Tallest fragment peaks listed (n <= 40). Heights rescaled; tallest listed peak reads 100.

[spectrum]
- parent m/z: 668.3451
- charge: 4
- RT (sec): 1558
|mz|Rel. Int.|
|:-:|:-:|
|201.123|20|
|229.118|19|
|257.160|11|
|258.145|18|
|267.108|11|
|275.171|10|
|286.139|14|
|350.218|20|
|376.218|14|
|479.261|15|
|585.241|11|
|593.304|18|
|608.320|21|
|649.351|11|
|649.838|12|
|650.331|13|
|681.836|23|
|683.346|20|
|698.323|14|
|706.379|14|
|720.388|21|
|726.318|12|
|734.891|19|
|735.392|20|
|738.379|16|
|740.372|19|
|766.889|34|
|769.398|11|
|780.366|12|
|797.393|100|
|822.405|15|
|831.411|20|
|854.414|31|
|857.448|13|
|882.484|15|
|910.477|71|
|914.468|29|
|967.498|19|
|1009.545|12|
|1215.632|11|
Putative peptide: VIHENFGIVEGLM[+15.9949]TTVH[+57.0215]ATTATQK, moderate
Precursor neutral mass: 2669.351 Da
Annotated peaks: y2 275.171, y3 376.218, y6 649.351, y7 720.388, y8 914.468, y11 1215.632, y11++ 608.320, y12++ 681.836, y13++ 738.379, y14++ 766.889, y15++ 831.411, b3 350.218, b4 479.261, b5 593.304, b6 740.372, b7 797.393, b8 910.477, b9 1009.545, y2-H2O 257.160, y2-NH3 258.145, y12-CH4SO++ 649.838, y13-CH4SO++ 706.379, y14-CH4SO++ 734.891, y15-H2O++ 822.405, b7-NH3 780.366, a7 769.398, a8 882.484, internal TV 201.123, internal VE 229.118, internal HE 267.108, internal VEG 286.139, y14-CH4SO++ M+1 735.392

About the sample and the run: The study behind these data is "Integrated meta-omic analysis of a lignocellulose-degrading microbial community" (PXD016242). Recorded for this sample: organism: SEM1b microbial consortium (Ruminiclostridium thermocellum, Coprothermobacter proteolyticus, Methanothermobacter thermautotrophicus and others); material: cells from culture; medium: spruce cellulose medium; time: 13 h. Digestion: trypsin. The measurements used Q Exactive as the mass spectrometer and HCD for fragmentation.